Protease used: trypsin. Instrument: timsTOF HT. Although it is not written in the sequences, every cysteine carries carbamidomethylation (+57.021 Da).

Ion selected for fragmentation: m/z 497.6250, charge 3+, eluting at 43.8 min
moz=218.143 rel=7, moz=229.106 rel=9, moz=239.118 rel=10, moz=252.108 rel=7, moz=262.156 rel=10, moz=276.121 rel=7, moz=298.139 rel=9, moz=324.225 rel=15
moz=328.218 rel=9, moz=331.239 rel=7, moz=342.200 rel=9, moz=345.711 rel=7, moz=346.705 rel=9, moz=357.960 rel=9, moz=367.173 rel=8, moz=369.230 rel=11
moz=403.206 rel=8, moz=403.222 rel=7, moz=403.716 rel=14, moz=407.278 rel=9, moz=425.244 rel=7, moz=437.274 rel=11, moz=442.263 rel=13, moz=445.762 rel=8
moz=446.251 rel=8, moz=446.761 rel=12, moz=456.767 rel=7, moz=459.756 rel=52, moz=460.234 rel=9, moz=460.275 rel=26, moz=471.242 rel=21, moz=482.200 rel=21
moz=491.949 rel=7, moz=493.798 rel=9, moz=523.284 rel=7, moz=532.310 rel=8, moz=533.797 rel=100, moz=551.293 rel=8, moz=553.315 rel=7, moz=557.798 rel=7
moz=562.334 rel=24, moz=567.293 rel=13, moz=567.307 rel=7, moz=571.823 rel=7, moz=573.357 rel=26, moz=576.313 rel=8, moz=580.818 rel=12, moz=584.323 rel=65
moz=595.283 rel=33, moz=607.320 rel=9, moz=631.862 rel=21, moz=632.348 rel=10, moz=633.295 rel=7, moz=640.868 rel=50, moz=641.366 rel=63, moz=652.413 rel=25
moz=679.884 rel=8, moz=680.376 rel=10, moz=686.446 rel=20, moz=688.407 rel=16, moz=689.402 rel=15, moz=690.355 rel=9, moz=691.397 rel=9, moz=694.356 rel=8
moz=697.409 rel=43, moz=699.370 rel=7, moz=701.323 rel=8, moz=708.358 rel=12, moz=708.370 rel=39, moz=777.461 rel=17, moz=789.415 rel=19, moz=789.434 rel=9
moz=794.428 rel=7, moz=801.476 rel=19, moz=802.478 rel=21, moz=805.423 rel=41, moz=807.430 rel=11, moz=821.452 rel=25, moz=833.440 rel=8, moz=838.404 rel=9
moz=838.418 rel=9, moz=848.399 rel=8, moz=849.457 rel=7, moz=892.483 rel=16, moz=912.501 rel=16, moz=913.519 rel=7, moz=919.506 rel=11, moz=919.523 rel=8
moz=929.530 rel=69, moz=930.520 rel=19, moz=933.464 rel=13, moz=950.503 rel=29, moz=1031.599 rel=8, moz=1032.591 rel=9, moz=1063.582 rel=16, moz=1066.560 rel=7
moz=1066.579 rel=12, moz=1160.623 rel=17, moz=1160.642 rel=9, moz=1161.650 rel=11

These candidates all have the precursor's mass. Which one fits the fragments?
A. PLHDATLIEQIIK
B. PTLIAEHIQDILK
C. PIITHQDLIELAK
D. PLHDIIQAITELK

PIITHQDLIELAK (C).

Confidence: 0.99
Labelled peaks: 324.225 [b3]; 331.239 [y3]; 342.200 [internal DLI]; 367.173 [internal THQ]; 403.206 [b7^2]; 442.263 [y4-H2O]; 459.756 [b8^2]; 460.275 [y4]; 471.242 [internal DLIE]; 482.200 [internal THQD]; 491.949 [prec-NH3^3]; 533.797 [y9^2]; 562.334 [b5]; 571.823 [b10-H2O^2]; 573.357 [y5]; 580.818 [b10^2]; 584.323 [y10^2]; 631.862 [y11-H2O^2]; 632.348 [y11-NH3^2]; 640.868 [y11^2]; 641.366 [y11^2 13C]; 686.446 [y6]; 688.407 [y12-H2O^2]; 697.409 [y12^2]; 801.476 [y7]; 805.423 [b7]; 912.501 [y8-NH3]; 929.530 [y8]; 1031.599 [b9]; 1066.579 [y9]; 1160.623 [b10]